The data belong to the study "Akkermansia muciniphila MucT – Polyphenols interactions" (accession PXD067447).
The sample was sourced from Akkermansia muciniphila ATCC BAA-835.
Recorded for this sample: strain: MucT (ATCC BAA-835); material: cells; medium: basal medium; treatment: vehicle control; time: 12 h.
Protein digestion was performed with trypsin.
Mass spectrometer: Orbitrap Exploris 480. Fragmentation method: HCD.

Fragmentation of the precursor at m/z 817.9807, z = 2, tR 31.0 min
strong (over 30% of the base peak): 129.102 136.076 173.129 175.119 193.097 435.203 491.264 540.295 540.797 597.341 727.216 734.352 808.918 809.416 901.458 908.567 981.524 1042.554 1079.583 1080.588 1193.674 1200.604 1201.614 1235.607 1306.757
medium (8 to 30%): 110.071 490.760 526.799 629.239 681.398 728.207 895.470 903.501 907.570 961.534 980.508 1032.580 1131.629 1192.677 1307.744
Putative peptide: LKVYVAPVNIDYIK - low
Matched peaks:
y8: 961.534
y9: 1032.580
y10: 1131.629
y1-H2O: 129.102
Y immonium: 136.076